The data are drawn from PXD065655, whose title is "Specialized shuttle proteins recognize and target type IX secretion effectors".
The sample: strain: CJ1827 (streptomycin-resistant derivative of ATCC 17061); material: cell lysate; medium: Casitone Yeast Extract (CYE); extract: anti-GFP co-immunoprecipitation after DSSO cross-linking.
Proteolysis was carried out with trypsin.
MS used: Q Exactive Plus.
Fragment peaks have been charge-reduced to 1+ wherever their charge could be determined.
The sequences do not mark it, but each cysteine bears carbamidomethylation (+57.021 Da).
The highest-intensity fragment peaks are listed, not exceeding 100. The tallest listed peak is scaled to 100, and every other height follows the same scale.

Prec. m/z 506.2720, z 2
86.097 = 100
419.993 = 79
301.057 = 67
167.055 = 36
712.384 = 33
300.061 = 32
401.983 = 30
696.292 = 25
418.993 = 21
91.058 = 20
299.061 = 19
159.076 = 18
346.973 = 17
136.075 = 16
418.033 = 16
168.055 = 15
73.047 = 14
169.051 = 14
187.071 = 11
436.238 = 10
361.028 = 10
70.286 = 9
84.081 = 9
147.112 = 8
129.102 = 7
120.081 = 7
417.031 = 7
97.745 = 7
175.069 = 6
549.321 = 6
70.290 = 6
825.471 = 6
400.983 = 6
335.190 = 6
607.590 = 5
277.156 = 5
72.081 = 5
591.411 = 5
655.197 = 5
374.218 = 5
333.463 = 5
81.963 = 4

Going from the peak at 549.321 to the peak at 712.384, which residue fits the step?
The observed gap, 163.063, agrees with the residue mass of tyrosine (Y), 163.063.

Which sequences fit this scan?
1) DAIYLTTSK (high, 99%)

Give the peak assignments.
ion	m/z
imm. L/I	86.097
y6	712.384
a2	159.076
imm. Y	136.075
b2	187.071
y4	436.238
imm. K-NH3	84.081
y1	147.112
y1-H2O	129.102
y5	549.321
y7	825.471
y3	335.190